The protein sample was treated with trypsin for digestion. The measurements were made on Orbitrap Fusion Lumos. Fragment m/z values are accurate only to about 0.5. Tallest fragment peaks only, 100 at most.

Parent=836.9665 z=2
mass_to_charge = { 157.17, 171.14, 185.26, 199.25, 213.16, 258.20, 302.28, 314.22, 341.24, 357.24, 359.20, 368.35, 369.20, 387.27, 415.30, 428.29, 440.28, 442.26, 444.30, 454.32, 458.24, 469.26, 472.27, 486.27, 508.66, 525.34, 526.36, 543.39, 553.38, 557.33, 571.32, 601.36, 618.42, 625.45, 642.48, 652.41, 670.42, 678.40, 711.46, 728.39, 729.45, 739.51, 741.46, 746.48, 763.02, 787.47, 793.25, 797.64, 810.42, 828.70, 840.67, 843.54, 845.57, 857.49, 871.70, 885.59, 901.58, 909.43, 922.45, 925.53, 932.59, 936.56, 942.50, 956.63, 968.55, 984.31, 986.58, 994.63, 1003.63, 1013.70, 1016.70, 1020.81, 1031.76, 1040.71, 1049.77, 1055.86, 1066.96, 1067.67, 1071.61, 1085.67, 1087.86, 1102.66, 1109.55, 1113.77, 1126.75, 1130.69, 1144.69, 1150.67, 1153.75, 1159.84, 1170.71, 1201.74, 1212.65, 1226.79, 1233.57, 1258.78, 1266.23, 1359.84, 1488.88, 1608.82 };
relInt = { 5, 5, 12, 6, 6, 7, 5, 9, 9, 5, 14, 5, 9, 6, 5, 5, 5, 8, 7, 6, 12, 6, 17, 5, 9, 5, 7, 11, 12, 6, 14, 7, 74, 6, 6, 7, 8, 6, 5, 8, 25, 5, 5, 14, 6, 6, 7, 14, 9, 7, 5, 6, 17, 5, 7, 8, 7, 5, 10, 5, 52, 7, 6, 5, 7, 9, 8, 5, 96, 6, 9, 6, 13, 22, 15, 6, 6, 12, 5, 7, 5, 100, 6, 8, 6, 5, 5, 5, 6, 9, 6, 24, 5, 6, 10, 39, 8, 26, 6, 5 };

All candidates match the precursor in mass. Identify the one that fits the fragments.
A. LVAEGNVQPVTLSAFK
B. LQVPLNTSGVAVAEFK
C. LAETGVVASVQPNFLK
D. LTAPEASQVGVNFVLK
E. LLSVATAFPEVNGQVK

Result: C, LAETGVVASVQPNFLK.

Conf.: confident
Annotated peaks: 157.17: a2 | 185.26: b2 | 314.22: b3 | 387.27: a4 | 415.30: b4 | 444.30: a5 | 454.32: b5-H2O | 472.27: b5 | 543.39: a6 | 553.38: b6-H2O | 571.32: b6 | 618.42: y5 | 642.48: a7 | 652.41: b7-H2O | 670.42: b7 | 728.39: y6-H2O | 729.45: y6-NH3 | 741.46: b8 | 746.48: y6 | 810.42: b9-H2O | 845.57: y7 | 932.59: y8 | 986.58: y9-NH3 | 1003.63: y9 | 1085.67: y10-NH3 | 1102.66: y10 | 1201.74: y11 | 1258.78: y12 | 1359.84: y13 | 1488.88: y14